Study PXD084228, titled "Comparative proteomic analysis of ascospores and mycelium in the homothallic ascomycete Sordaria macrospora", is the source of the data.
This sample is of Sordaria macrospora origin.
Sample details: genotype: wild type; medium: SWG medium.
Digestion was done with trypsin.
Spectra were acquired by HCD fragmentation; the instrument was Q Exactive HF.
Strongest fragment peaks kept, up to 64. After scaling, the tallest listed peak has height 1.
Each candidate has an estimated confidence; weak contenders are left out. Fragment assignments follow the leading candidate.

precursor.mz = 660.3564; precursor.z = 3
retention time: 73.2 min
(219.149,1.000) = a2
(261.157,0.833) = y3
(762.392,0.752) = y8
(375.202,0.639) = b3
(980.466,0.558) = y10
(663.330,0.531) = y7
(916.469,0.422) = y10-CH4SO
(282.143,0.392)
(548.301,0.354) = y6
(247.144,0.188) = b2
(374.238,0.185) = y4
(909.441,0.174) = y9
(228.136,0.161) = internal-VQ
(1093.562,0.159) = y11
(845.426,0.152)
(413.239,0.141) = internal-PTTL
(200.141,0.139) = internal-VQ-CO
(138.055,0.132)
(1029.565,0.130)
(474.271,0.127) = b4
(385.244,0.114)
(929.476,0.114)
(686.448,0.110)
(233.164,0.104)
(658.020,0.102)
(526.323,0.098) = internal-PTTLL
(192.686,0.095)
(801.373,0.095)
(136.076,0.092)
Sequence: FVQVPTTLLAM(ox)VDSSIGGK
How sure: almost certain
Mods: oxidation on M11
Chemical formula: C88H147N21O28S
Mass error: +1.4 ppm
From protein: Pentafunctional AROM polypeptide (SMACR_02366, A0A8S8ZL03)
Residues: 133-151
Protein's organism: Sordaria macrospora